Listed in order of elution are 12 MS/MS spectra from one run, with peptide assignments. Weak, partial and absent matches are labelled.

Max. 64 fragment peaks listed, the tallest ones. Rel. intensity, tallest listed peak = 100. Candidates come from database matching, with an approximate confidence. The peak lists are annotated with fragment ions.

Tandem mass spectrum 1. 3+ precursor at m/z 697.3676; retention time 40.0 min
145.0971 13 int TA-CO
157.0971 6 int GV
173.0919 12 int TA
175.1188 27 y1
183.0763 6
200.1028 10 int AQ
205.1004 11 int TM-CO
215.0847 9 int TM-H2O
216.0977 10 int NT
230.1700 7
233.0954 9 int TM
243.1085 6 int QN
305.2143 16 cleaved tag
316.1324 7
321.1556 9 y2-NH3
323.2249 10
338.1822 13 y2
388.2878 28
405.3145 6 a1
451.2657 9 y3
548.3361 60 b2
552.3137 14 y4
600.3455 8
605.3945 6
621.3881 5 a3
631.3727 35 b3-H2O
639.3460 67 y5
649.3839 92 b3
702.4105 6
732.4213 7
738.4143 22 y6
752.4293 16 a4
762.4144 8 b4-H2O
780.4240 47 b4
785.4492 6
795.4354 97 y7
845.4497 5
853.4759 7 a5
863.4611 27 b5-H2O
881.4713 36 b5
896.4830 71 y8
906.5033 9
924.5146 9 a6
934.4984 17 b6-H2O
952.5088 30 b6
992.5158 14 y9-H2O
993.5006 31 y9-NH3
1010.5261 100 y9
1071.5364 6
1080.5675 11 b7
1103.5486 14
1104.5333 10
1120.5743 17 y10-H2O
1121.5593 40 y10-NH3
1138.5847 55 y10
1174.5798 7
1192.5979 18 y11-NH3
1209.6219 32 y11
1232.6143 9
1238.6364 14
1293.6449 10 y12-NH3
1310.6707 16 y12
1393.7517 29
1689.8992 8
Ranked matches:
1. K(tmtpro)DTMTAQNTGVSTLYR: 0.99
Modified residues: a TMTpro tag on K1; Bonds covered: 14 of 15

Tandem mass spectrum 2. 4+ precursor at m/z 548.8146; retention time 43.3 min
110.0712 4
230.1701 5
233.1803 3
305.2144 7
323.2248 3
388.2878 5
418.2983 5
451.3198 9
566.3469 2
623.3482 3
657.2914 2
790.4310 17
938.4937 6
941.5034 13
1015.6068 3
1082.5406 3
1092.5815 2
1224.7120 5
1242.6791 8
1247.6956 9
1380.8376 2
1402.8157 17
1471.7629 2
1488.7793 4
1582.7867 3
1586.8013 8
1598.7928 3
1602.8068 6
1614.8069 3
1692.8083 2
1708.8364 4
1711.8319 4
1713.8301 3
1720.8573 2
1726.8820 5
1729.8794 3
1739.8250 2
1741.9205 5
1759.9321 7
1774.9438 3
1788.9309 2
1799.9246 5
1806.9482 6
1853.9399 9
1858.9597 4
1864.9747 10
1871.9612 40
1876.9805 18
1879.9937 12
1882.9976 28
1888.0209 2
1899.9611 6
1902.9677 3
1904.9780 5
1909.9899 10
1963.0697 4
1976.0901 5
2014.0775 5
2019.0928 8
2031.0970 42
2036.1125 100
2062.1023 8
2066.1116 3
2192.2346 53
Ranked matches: no confident match

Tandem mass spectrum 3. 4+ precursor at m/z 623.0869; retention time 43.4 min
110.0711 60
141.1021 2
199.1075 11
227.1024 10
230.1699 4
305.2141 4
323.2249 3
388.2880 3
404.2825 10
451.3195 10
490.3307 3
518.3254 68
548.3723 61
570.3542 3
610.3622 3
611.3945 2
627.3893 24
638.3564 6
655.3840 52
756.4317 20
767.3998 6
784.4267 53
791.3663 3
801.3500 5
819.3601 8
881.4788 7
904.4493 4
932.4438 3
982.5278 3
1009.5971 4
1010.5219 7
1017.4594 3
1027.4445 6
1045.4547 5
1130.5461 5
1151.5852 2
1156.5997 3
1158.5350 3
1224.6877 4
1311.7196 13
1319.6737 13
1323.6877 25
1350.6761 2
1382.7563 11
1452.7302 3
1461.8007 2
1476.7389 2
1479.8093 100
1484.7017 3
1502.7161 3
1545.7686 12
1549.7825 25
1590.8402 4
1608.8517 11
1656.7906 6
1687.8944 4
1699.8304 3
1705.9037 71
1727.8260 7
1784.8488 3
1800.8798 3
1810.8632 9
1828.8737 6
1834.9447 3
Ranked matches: not identified

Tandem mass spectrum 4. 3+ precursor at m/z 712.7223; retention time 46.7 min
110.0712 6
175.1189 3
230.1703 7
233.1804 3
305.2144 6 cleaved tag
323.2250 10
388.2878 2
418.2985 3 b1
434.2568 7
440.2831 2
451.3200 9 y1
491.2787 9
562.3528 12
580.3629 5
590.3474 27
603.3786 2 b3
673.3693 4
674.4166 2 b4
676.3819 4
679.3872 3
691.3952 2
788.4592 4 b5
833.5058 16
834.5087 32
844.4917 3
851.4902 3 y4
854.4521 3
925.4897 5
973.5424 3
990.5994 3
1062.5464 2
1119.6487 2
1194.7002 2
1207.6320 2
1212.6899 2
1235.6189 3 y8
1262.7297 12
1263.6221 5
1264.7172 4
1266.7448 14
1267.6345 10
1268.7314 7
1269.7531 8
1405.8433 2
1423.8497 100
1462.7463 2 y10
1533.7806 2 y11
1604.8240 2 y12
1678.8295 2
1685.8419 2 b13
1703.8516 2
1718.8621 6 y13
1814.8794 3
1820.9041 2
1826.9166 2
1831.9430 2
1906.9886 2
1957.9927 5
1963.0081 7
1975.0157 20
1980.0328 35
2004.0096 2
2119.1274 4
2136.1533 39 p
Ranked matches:
1. (tmtpro)-INAANIAT(-h2o)DDERDK(tmtpro): 0.20
2. (tmtpro)-INAANIATDD(-h2o)ERDK(tmtpro): 0.10
3. (tmtpro)-INAANIATD(-h2o)DERDK(tmtpro): 0.10

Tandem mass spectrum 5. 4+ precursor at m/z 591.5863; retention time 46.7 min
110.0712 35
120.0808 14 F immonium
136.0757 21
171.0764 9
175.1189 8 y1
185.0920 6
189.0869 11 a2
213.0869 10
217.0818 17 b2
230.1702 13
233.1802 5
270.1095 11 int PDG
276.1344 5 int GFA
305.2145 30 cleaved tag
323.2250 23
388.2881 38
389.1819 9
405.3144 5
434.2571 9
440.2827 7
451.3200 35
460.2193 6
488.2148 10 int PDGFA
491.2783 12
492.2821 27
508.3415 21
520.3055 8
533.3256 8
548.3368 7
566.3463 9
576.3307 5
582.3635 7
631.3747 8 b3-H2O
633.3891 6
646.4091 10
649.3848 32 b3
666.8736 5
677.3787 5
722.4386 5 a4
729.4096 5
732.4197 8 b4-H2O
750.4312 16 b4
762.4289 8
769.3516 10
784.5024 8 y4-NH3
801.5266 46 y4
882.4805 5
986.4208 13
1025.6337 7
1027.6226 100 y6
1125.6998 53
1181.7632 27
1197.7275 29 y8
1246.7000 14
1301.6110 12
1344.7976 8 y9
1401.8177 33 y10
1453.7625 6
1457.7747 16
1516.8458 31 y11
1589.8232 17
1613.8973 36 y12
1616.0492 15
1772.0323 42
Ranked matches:
1. TDK(tmtpro)TPDGFAVPEPPK(tmtpro)R: 0.99
Modified residues: a TMTpro tag on K3 and a TMTpro tag on K15; Bonds covered: 10 of 15; From protein: ATP-dependent RNA helicase DDX42 (Ddx42, A0A8I5ZLP6)

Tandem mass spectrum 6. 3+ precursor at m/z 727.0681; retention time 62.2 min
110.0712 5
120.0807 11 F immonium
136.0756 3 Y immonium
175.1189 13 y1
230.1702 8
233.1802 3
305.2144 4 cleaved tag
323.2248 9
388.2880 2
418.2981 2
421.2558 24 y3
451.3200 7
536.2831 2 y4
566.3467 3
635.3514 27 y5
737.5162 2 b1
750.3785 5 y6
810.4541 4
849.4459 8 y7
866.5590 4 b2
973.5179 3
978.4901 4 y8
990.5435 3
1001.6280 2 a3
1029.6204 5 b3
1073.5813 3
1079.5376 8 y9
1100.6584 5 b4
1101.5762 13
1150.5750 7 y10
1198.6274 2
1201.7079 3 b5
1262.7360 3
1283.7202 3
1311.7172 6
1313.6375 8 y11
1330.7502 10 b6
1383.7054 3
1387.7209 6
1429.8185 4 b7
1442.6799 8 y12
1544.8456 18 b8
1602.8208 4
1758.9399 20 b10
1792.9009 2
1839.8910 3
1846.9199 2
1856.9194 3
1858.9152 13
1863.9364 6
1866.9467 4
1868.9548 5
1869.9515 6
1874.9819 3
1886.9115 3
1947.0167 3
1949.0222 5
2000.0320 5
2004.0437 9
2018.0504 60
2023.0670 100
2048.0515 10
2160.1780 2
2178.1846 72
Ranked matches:
1. (tmtpro)-K(tmtpro)EYATEVDVDFVR: 0.99
Modified residues: a TMTpro tag on the N-terminus and a TMTpro tag on K1; Bonds covered: 11 of 12

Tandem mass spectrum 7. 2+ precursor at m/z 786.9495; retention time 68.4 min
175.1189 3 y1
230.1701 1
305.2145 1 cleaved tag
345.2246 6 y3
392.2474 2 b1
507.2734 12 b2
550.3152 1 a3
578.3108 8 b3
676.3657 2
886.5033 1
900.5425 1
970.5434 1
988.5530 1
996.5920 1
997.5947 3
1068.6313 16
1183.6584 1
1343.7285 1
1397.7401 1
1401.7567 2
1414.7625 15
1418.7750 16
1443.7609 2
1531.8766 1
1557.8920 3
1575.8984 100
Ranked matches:
1. (tmtpro)-SDAPPLTLEGIR: 0.75

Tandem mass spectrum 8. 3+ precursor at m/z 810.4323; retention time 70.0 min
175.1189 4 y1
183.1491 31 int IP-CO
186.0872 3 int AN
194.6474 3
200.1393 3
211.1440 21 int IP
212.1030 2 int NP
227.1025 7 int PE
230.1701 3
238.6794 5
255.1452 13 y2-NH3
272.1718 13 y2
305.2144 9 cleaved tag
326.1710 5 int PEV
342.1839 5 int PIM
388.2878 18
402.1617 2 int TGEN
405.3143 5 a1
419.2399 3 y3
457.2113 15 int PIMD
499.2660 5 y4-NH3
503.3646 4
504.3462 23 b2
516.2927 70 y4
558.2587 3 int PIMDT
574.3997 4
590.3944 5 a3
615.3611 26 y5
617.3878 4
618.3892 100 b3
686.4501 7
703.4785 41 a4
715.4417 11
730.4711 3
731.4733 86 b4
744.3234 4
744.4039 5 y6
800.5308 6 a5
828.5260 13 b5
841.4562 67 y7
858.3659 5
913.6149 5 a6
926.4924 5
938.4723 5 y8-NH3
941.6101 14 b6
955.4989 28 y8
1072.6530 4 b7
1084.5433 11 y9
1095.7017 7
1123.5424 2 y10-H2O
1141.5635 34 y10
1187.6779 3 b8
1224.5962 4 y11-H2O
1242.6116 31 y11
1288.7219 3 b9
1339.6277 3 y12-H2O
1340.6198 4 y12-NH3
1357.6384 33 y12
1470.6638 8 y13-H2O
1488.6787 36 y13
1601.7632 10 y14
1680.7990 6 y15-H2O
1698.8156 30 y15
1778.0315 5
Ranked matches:
1. K(tmtpro)ANIPIMDTGENPEVPFPR: 0.95
Modified residues: a TMTpro tag on K1; Bonds covered: 17 of 18; From protein: V-type proton ATPase 116 kDa subunit a 1 (Atp6v0a1, P25286)

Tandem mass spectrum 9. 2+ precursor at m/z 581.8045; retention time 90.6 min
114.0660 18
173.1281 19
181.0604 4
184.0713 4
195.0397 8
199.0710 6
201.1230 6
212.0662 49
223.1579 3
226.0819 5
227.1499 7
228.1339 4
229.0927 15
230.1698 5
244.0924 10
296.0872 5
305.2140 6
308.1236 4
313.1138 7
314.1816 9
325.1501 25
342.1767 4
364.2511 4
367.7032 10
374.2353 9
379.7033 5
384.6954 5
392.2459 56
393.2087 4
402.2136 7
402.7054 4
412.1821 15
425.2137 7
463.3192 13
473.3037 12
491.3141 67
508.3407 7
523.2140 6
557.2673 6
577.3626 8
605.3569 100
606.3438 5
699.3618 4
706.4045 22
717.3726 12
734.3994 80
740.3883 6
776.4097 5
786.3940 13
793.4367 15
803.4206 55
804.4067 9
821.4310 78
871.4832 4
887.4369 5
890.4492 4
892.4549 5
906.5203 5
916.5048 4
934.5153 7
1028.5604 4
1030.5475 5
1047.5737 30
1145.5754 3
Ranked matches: none found

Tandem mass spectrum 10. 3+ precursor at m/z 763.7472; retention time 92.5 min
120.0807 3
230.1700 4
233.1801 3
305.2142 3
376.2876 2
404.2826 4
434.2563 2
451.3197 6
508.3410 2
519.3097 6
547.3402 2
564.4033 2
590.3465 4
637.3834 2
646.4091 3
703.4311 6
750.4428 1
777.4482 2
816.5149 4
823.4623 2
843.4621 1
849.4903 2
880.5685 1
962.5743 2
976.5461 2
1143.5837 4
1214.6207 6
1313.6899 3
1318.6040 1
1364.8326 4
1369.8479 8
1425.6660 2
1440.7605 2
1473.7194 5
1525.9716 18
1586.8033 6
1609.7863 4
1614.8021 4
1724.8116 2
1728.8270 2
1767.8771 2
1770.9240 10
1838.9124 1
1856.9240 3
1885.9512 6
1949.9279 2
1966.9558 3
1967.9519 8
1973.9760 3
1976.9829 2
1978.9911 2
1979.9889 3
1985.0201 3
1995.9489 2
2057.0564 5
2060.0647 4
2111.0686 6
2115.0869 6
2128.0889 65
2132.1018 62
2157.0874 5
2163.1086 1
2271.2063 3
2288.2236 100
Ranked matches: unknown

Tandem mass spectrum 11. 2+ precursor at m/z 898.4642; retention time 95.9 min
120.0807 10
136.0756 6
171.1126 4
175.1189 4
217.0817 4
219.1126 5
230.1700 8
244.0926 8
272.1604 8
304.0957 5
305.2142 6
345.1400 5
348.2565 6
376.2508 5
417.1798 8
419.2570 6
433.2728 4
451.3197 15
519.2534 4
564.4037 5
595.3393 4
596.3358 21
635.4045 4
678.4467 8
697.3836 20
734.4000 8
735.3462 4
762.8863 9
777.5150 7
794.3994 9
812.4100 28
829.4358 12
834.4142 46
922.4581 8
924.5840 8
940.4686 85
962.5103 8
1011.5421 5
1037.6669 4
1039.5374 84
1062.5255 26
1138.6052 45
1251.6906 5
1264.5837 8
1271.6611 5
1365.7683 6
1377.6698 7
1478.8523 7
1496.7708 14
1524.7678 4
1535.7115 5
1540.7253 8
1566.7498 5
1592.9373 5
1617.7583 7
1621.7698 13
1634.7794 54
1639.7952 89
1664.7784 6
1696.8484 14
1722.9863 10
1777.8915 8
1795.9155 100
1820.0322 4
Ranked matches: no reliable match

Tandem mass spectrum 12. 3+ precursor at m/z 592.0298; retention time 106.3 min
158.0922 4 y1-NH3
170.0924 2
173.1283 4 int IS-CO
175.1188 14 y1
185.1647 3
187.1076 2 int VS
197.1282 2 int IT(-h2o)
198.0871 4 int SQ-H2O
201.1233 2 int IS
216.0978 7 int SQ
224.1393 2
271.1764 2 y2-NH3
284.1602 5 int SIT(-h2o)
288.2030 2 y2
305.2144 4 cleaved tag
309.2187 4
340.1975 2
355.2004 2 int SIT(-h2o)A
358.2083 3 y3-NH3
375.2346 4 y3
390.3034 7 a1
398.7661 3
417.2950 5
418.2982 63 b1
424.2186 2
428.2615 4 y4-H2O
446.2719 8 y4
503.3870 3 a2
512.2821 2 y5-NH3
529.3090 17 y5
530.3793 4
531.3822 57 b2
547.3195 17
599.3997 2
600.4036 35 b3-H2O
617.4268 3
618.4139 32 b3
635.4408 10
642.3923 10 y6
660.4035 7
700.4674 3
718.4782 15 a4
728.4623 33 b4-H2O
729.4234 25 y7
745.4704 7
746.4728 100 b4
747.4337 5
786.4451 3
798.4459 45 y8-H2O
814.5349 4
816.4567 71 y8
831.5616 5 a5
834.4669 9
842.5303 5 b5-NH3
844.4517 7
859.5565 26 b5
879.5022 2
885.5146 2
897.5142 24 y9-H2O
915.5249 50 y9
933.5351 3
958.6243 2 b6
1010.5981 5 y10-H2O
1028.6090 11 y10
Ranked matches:
1. (tmtpro)-LISQIVSSIT(-h2o)ASLR: 0.35
2. (tmtpro)-LISQIVS(-h2o)SITASLR: 0.30
3. (tmtpro)-LISQIVSS(-h2o)ITASLR: 0.25

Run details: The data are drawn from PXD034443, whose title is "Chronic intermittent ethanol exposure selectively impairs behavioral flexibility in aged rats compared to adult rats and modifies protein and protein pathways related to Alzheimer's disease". Sample organism: Rattus norvegicus. Recorded for this sample: material: hippocampus; time: young adult (8 weeks old at start); tmt mix: ethanol gavage and water gavage rats; fraction: 21. Protease: trypsin. These spectra were measured on Q Exactive HF.